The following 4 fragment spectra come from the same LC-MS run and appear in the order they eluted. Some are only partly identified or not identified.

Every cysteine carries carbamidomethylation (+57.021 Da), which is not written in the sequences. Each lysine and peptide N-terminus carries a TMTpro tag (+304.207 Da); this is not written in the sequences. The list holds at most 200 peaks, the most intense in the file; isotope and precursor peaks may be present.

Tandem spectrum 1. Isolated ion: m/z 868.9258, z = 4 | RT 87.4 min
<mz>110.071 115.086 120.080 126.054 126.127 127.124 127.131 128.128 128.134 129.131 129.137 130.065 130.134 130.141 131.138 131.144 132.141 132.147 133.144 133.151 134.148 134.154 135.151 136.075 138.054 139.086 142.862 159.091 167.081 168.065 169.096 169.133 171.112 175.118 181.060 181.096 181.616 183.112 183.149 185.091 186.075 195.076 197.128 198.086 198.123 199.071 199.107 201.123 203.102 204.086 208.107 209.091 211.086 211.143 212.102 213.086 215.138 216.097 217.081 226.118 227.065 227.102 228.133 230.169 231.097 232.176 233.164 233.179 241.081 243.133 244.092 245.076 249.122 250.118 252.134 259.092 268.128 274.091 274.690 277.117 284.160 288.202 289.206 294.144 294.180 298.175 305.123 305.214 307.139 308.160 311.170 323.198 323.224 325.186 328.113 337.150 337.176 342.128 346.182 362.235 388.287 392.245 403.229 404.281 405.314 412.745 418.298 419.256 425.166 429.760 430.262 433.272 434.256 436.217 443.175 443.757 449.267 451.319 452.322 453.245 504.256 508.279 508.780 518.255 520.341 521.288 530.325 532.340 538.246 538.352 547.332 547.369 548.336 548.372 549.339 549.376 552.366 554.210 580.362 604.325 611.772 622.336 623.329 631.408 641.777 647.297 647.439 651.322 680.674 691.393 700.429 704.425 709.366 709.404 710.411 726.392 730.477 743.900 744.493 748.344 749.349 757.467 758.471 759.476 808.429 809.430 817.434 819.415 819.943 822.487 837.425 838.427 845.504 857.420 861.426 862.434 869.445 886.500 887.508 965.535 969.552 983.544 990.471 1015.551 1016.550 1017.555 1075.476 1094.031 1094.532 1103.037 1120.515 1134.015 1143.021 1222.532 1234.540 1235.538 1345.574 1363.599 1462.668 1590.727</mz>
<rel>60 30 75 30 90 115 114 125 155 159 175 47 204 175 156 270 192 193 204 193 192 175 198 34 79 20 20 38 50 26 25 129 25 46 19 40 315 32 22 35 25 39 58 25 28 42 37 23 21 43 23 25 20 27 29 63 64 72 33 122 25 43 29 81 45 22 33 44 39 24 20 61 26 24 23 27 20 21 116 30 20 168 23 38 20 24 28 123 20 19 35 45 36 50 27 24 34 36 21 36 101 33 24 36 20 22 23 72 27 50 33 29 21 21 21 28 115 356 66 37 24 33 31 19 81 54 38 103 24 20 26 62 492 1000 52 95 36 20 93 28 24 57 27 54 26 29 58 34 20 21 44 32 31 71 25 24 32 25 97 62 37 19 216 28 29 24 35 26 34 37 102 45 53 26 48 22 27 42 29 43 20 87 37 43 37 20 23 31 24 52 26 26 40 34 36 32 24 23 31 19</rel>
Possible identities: {"GSVPLSS[Phospho]S[Phospho]PPATHFPDETEITNPVPK": "30%", "GSVPLSSS[Phospho]PPATHFPDETEIT[Phospho]NPVPK": "15%", "GSVPLSSS[Phospho]PPAT[Phospho]HFPDETEITNPVPK": "15%", "GSVPLSSS[Phospho]PPATHFPDET[Phospho]EITNPVPK": "10%", "anything else": "30%"}
The doubt is over which residue is modified.
Interpreted peaks for the leading candidate: y1 451.319 | y2 548.372 | y2++ 274.690 | y3 647.439 | y4 744.493 | b1 362.235 | b2 449.267 | b3 548.336 | b5 758.471 | b6 845.504 | b3-H2O 530.325 | a3 520.341 | a5 730.477 | int SVP 284.160 | int PVP 294.180 | int PLS 298.175 | int NPV 311.170 | int PDE 342.128 | int PDET 443.175 | int PPATH 504.256 | int PPATHF 651.322 | immonium H 110.071 | immonium F 120.080 | tag ion 305.214 | reporter ion 126.127 | reporter ion 127.124 | reporter ion 127.131 | reporter ion 128.128 | reporter ion 128.134 | reporter ion 129.131 | reporter ion 129.137 | reporter ion 130.134 | reporter ion 130.141 | reporter ion 131.138 | reporter ion 131.144 | reporter ion 132.141 | reporter ion 132.147 | reporter ion 133.144 | reporter ion 133.151 | reporter ion 134.148 | reporter ion 134.154 | reporter ion 135.151 | y1 13C 452.322 | b3 13C 549.339 | y2 13C 549.376 | b5 13C 759.476

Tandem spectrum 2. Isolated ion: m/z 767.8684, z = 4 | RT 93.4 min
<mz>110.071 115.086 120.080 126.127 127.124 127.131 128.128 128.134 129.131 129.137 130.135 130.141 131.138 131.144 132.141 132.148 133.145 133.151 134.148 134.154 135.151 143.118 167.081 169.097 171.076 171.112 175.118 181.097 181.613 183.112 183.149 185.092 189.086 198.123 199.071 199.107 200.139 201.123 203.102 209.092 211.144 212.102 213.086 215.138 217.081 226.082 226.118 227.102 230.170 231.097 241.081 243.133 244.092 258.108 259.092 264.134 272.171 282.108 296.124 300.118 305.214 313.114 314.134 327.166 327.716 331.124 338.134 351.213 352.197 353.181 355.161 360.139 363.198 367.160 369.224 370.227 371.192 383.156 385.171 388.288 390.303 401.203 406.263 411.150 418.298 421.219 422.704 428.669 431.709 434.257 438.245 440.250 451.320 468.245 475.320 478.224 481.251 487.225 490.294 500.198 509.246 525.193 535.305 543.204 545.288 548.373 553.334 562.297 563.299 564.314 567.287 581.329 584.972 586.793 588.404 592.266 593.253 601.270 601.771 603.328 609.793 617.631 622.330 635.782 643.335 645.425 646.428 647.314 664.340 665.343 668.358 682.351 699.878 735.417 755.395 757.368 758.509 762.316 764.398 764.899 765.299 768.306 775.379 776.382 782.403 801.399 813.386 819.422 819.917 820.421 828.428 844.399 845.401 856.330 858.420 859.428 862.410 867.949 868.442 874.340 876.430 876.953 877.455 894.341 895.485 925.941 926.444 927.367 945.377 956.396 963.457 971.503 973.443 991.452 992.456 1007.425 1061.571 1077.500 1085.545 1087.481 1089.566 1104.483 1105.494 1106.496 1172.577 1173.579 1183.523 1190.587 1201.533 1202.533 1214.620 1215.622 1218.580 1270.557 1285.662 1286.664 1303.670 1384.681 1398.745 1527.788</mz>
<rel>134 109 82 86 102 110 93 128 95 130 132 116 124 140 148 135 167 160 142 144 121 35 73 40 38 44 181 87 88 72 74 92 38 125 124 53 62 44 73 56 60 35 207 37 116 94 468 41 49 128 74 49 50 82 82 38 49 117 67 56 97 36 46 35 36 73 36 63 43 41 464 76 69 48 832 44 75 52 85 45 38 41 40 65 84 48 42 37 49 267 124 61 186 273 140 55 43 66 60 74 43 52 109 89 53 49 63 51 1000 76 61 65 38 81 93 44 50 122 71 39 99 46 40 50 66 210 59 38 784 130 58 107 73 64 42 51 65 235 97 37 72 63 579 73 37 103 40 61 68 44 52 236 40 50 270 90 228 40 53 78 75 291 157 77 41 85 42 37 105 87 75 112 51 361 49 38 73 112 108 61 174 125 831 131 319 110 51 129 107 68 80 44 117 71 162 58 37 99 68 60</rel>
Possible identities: {"EEPDSENIPQELLSNLGHPES[Phospho]PPR": "99%"}
Interpreted peaks: y1 175.118 | y2 272.171 | y3 369.224 | y6 762.316 | y8 956.396 | y10 1183.523 | y10++ 592.266 | y11 1270.557 | y11++ 635.782 | y14++ 813.386 | y16++ 925.941 | y16+++ 617.631 | b1 434.257 | b2 563.299 | b4 775.379 | b5 862.410 | b6 991.452 | b7 1105.494 | b8 1218.580 | y3-H2O 351.213 | y3-NH3 352.197 | y4-H3PO4 438.245 | y5-H3PO4 567.287 | y6-H3PO4 664.340 | y7-H3PO4 801.399 | y7-H3PO4++ 401.203 | y8-H3PO4 858.420 | y9-H3PO4 971.503 | y10-H3PO4 1085.545 | y11-H3PO4 1172.577 | y11-H3PO4++ 586.793 | y12-H3PO4 1285.662 | y12-H3PO4++ 643.335 | y13-H3PO4 1398.745 | y13-H3PO4++ 699.878 | y14-H3PO4 1527.788 | y14-H3PO4++ 764.398 | y15-H3PO4++ 828.428 | y16-H3PO4++ 876.953 | b2-H2O 545.288 | b4-H2O 757.368 | b5-H2O 844.399 | b6-H2O 973.443 | b7-H2O 1087.481 | a1 406.263 | a2 535.305 | a6 963.457 | a7 1077.500 | a8 1190.587 | int LG-CO 143.118 | int LG 171.112 | int LS-H2O 183.112 | int IP-CO 183.149 | int PD-CO 185.092 | int SE-CO 189.086 | int PQ-CO 198.123 | int SE-H2O 199.071 | int EP-CO 199.107 | int LS 201.123 | int EP-H2O 209.092 | int IP 211.144 | int PD 213.086 | int EL-CO 215.138 | int SE 217.081 | int EN-H2O 226.082 | int PQ 226.118 | int EP 227.102 | int EL 243.133 | int EN 244.092 | int QE 258.108 | int PDS-H2O 282.108 | int PDS 300.118 | int SEN-H2O 313.114 | int SEN 331.124 | int QEL-H2O 353.181 | int PQE 355.161 | int QEL 371.192 | int IPQE 468.245 | int PDSEN 543.204 | int PQELL 581.329 | int PQELLS 668.358 | immonium H 110.071 | tag ion 305.214 | reporter ion 126.127 | reporter ion 127.124 | reporter ion 127.131 | reporter ion 128.128 | reporter ion 128.134 | reporter ion 129.131 | reporter ion 129.137 | reporter ion 130.135 | reporter ion 130.141 | reporter ion 131.138 | reporter ion 131.144 | reporter ion 132.141 | reporter ion 132.148 | reporter ion 133.145 | reporter ion 133.151 | reporter ion 134.148 | reporter ion 134.154 | reporter ion 135.151 | y3 13C 370.227 | y6-H3PO4 13C 665.343 | y14-H3PO4++ 13C 764.899 | b4 13C 776.382 | b5-H2O 13C 845.401 | y8-H3PO4 13C 859.428 | y16-H3PO4++ 13C 877.455 | y16++ 13C 926.444 | b6 13C 992.456 | b7 13C 1106.496 | y11-H3PO4 13C 1173.579 | y12-H3PO4 13C 1286.664

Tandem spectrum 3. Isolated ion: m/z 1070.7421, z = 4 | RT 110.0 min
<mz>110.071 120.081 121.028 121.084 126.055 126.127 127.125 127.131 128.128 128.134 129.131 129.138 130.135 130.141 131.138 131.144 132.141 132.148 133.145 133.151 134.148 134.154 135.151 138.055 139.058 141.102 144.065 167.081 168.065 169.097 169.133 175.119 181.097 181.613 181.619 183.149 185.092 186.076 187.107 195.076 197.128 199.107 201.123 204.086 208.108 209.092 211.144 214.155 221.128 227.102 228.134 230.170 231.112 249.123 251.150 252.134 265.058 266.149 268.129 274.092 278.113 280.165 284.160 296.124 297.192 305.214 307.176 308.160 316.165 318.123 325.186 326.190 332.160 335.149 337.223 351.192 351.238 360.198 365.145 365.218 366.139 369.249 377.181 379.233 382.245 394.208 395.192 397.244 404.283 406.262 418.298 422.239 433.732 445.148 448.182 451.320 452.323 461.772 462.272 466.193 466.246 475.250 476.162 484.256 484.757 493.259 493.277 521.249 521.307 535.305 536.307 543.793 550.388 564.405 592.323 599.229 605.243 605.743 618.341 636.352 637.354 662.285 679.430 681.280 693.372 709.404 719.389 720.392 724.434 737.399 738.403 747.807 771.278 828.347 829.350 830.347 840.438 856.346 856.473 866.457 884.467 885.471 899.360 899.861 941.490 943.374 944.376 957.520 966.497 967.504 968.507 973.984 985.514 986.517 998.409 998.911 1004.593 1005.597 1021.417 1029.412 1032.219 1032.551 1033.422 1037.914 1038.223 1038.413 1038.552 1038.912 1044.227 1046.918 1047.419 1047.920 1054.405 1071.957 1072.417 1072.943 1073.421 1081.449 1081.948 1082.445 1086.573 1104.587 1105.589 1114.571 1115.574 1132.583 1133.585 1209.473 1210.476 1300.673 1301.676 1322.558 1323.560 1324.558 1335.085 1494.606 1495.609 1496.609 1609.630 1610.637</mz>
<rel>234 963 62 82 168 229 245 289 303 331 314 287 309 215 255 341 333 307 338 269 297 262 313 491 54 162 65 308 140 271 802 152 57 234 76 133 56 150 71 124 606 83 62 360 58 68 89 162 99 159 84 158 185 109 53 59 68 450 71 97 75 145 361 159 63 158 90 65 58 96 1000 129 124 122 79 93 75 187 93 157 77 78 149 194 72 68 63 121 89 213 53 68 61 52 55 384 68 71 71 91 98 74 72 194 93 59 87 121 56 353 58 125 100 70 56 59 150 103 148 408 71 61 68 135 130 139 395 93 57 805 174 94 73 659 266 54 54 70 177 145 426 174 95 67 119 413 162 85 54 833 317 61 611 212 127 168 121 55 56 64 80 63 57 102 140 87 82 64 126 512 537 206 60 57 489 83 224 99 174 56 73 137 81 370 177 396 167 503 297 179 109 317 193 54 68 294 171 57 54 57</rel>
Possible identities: {"TETTFTFPAPVQPVSLPS[Phospho]PTSTDGDIHEDFCSVCR": "90%", "TETTFTFPAPVQPVS[Phospho]LPSPTSTDGDIHEDFCSVCR": "5%"}
The doubt is over which residue is modified.
Interpreted peaks for the leading candidate: y1 175.119 | y2 335.149 | y4 521.249 | y5 681.280 | y6 828.347 | y7 943.374 | y8 1072.417 | y9 1209.473 | y9++ 605.243 | y10 1322.558 | y12 1494.606 | y12++ 747.807 | y13 1609.630 | y15++ 899.360 | y17++ 998.409 | b1 406.262 | b2 535.305 | b3 636.352 | b4 737.399 | b5 884.467 | b6 985.514 | b7 1132.583 | b9 1300.673 | y2-NH3 318.123 | y8-H2O 1054.405 | y19-H3PO4++ 1081.449 | b3-H2O 618.341 | b4-H2O 719.389 | b5-H2O 866.457 | b6-H2O 967.504 | b7-H2O 1114.571 | a4 709.404 | a5 856.473 | a6 957.520 | a7 1104.587 | int PA-CO 141.102 | int PA 169.097 | int PV-CO 169.133 | int PT-H2O 181.097 | int LP-CO 183.149 | int VS 187.107 | int PV 197.128 | int PT 199.107 | int SL 201.123 | int LP 211.144 | int TF-CO 221.128 | int VQ 228.134 | int TF-H2O 231.112 | int TF 249.123 | int IH 251.150 | int PS[Phospho] 265.058 | int PAP 266.149 | int PVS 284.160 | int FPA 316.165 | int PVQ 325.186 | int PAPV 365.218 | int PVSL 397.244 | int PVQP 422.239 | int PAPVQ 493.277 | int PVQPV 521.307 | immonium H 110.071 | immonium F 120.081 | tag ion 305.214 | reporter ion 126.127 | reporter ion 127.125 | reporter ion 127.131 | reporter ion 128.128 | reporter ion 128.134 | reporter ion 129.131 | reporter ion 129.138 | reporter ion 130.135 | reporter ion 130.141 | reporter ion 131.138 | reporter ion 131.144 | reporter ion 132.141 | reporter ion 132.148 | reporter ion 133.145 | reporter ion 133.151 | reporter ion 134.148 | reporter ion 134.154 | reporter ion 135.151 | immonium F 13C 121.084 | int PVQ 13C 326.190 | b2 13C 536.307 | y9++ 13C 605.743 | b3 13C 637.354 | b4-H2O 13C 720.392 | b4 13C 738.403 | y6 13C 829.350 | y6 13C2 830.347 | b5 13C 885.471 | y15++ 13C 899.861 | y7 13C 944.376 | b6-H2O 13C 968.507 | b6 13C 986.517 | y17++ 13C 998.911 | y8 13C 1073.421 | y19-H3PO4++ 13C 1081.948 | y19-H3PO4++ 13C2 1082.445 | a7 13C 1105.589 | b7-H2O 13C 1115.574 | b7 13C 1133.585 | y9 13C 1210.476 | b9 13C 1301.676 | y10 13C 1323.560 | y10 13C2 1324.558 | y12 13C 1495.609 | y12 13C2 1496.609 | y13 13C 1610.637

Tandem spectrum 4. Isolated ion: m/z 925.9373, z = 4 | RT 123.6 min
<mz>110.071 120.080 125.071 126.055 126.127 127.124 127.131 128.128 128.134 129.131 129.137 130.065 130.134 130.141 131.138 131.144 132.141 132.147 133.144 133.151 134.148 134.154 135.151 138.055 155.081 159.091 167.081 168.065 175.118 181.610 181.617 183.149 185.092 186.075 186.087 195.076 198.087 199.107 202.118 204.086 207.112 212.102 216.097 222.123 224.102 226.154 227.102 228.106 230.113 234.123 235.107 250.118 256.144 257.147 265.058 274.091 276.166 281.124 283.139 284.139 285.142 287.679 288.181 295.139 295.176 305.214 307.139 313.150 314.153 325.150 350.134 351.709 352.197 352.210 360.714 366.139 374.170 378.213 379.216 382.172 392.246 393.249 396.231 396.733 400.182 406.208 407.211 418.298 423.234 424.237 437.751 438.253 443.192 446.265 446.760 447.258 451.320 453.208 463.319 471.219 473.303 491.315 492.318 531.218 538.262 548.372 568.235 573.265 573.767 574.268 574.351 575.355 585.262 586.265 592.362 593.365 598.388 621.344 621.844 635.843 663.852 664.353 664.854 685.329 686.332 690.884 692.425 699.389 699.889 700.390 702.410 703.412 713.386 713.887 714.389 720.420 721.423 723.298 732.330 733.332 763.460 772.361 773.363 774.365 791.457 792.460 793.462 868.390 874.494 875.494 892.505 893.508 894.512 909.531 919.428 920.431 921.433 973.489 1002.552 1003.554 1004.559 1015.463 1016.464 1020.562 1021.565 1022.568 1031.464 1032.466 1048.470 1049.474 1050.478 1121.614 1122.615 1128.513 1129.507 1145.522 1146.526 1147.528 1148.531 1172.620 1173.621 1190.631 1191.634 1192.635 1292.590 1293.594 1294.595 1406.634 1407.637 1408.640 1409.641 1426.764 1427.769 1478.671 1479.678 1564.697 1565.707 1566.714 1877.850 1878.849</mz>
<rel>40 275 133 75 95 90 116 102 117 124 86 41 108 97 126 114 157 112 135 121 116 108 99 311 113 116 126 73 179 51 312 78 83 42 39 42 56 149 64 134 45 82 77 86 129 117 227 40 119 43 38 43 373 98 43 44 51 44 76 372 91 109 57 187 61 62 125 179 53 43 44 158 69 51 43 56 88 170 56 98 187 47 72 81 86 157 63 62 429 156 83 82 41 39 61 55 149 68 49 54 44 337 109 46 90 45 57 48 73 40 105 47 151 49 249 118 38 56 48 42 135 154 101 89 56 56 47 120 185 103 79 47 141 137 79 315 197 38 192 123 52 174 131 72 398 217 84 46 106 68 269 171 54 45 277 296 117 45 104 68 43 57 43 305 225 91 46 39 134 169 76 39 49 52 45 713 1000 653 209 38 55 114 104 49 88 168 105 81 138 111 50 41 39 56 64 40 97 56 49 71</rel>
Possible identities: {"SVTQATQTS[Phospho]PGVPWPSQSANFPEFSFDFTR": "75%", "SVTQATQT[Phospho]SPGVPWPSQSANFPEFSFDFTR": "10%", "SVTQATQTSPGVPWPS[Phospho]QSANFPEFSFDFTR": "5%", "SVTQATQTSPGVPWPSQS[Phospho]ANFPEFSFDFTR": "5%"}
The doubt is over which residue is modified.
Interpreted peaks for the leading candidate: y1 175.118 | y2 276.166 | y3 423.234 | y4 538.262 | y5 685.329 | y6 772.361 | y7 919.428 | y8 1048.470 | y9 1145.522 | y9++ 573.265 | y10 1292.590 | y11 1406.634 | y13 1564.697 | b1 392.246 | b2 491.315 | b3 592.362 | b4 720.420 | b5 791.457 | b6 892.505 | b7 1020.562 | b8 1121.614 | y3-NH3 406.208 | b2-H2O 473.303 | b3-H2O 574.351 | b4-H2O 702.410 | b6-H2O 874.494 | b7-H2O 1002.552 | b9-H3PO4 1190.631 | a2 463.319 | a4 692.425 | a5 763.460 | int PSQ-H2O 295.139 | int PSQ 313.150 | int SFD 350.134 | int FPE 374.170 | int PSQS 400.182 | int PSQSA 471.219 | int PSQSAN 585.262 | int PEFSFD 723.298 | immonium F 120.080 | immonium W 159.091 | tag ion 305.214 | reporter ion 126.127 | reporter ion 127.124 | reporter ion 127.131 | reporter ion 128.128 | reporter ion 128.134 | reporter ion 129.131 | reporter ion 129.137 | reporter ion 130.134 | reporter ion 130.141 | reporter ion 131.138 | reporter ion 131.144 | reporter ion 132.141 | reporter ion 132.147 | reporter ion 133.144 | reporter ion 133.151 | reporter ion 134.148 | reporter ion 134.154 | reporter ion 135.151 | int PSQ 13C 314.153 | b1 13C 393.249 | y3-NH3 13C 407.211 | y3 13C 424.237 | b2 13C 492.318 | b3-H2O 13C 575.355 | int PSQSAN 13C 586.265 | b3 13C 593.365 | y5 13C 686.332 | b4-H2O 13C 703.412 | b4 13C 721.423 | y6 13C 773.363 | y6 13C2 774.365 | b5 13C 792.460 | b5 13C2 793.462 | b6-H2O 13C 875.494 | b6 13C 893.508 | b6 13C2 894.512 | y7 13C 920.431 | y7 13C2 921.433 | b7-H2O 13C 1003.554 | b7-H2O 13C2 1004.559 | b7 13C 1021.565 | b7 13C2 1022.568 | y8 13C 1049.474 | y8 13C2 1050.478 | b8 13C 1122.615 | y9 13C 1146.526 | y9 13C2 1147.528 | y9 13C3 1148.531 | b9-H3PO4 13C 1191.634 | b9-H3PO4 13C2 1192.635 | y11 13C 1407.637 | y11 13C2 1408.640 | y11 13C3 1409.641

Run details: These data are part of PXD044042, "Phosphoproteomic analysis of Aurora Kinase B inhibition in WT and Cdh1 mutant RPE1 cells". The specimen is from Homo sapiens. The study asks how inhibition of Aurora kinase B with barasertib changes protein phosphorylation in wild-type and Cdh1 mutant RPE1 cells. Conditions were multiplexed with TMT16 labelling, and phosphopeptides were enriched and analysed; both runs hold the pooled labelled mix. The sample: strain: RPE1; material: cells; tmt mix: wild type and Cdh1 mutant, barasertib and untreated. Proteolysis was carried out with trypsin. Run on Orbitrap Eclipse, fragmented with HCD.